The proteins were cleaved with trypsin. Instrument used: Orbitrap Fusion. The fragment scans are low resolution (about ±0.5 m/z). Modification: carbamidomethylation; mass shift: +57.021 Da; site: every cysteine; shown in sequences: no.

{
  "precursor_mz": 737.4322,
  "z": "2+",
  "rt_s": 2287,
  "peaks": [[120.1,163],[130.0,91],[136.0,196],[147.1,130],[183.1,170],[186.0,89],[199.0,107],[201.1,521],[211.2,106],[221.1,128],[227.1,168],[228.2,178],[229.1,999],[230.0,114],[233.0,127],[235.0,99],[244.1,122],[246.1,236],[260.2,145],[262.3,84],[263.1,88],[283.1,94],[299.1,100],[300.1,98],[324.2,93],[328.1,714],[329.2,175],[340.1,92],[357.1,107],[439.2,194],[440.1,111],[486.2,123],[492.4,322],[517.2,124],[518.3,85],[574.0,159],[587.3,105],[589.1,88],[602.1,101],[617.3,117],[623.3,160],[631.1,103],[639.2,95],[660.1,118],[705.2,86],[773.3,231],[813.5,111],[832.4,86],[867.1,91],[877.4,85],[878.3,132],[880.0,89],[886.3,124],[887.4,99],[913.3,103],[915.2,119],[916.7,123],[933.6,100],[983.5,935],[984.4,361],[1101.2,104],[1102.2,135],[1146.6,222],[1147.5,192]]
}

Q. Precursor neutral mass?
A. In daltons, 1472.850, from (m/z − 1.00728) × 2.

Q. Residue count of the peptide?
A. 13 residues long.

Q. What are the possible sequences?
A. DLVYPLLDIALTK [0.99]

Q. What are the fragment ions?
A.
  147.1 y1
  773.3 y7
  886.3 y8
  983.5 y9
  492.4 y9^2+
  1146.6 y10
  574.0 y10^2+
  623.3 y11^2+
  229.1 b2
  328.1 b3
  130.0 y1-17
  201.1 a2
  136.0 immonium Y
  984.4 y9 iso1
  1147.5 y10 iso1

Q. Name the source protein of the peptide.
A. Nucleolar pre-ribosomal-associated protein 1 (Dmel\CG12499, Q9VD07, Drosophila melanogaster), residues 1234 to 1246.

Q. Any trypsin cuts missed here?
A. Missed cleavages: none.

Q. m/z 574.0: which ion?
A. Identity of m/z 574.0: y10^2+ - the last 10 residues (YPLLDIALTK), charge 2+.